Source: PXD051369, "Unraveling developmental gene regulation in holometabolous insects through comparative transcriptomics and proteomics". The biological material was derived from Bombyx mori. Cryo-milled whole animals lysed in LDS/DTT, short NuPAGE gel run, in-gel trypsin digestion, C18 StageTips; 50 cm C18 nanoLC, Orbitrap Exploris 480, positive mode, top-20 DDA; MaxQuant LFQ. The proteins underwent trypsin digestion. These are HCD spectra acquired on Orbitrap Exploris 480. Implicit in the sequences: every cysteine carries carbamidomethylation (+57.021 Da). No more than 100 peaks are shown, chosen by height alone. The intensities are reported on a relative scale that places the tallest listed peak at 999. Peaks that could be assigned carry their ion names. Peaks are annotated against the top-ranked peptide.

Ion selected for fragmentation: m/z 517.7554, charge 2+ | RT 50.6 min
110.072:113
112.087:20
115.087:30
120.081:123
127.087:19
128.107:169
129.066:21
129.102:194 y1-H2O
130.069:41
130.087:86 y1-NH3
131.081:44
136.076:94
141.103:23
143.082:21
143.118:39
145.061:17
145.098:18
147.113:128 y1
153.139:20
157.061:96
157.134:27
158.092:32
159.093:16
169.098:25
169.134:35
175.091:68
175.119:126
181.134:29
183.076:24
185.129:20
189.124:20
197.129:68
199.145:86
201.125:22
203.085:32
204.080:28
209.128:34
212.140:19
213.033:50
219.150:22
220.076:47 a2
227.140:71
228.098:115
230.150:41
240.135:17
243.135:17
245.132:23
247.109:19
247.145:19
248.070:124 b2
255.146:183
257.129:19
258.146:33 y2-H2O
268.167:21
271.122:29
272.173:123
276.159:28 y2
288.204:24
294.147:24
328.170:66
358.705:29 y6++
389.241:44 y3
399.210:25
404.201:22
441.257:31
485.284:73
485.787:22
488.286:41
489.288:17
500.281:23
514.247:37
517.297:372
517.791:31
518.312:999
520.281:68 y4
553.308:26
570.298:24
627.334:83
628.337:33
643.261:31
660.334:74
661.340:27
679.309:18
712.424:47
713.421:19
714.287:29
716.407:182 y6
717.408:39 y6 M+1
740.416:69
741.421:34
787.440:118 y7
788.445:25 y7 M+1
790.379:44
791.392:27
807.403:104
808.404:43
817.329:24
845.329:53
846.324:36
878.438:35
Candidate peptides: {"SCAPVMLEK": "99%"}
Mods: only the fixed ones | Molecular formula: C43H75N11O14S2 | Calculated monoisotopic mass: 1033.4936 Da | Precursor error: +2.5 ppm | Intensity explained: 18% | Bonds covered: 6 of 8 | From protein: MOSC domain-containing protein (692954, A0A8R2RB64) | Location: 60-68 | Organism: Bombyx mori | Measured neutral mass: 1033.496 Da